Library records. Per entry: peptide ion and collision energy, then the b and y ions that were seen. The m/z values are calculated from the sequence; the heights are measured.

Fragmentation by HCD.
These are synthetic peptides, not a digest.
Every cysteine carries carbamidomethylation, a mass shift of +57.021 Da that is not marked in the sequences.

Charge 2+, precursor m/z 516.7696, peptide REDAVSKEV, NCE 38
118.09 12 y1
247.13 4 y2
281.17 5 y5^2
286.15 7 b2
329.66 2 b6^2
375.22 6 y3
393.71 2 b7^2
401.18 57 b3
458.23 72 b8^2
472.22 75 b4
571.28 100 b5
658.32 97 b6
786.41 71 b7
915.45 3 b8

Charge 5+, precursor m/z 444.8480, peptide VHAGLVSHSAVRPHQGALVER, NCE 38
175.12 86 y1
202.12 3 y3^2
237.13 75 b2
304.16 67 y2
308.17 17 b3
365.19 14 b4
403.23 100 y3
455.25 3 y8^2
478.28 27 b5
483.60 6 b14^3
516.31 35 y4
519.62 2 y14^3
526.29 4 b15^3
545.29 3 b16^3
577.35 5 b6
581.83 2 y10^2
587.35 7 y5
607.84 4 b12^2
631.36 2 y11^2
644.37 13 y6
664.38 7 b7
666.88 9 y12^2
710.39 31 y13^2
772.43 5 y7
778.92 4 y14^2
817.44 5 b16^2
822.44 4 y15^2
1006.54 8 y9

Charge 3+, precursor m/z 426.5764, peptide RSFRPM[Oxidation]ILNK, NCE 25
147.11 27 y1
261.16 5 y2
274.16 5 b4^2
366.21 3 y6^2
396.20 5 b6^2
452.74 24 b7^2
509.29 62 b8^2
517.79 8 y8^2
566.31 100 b9^2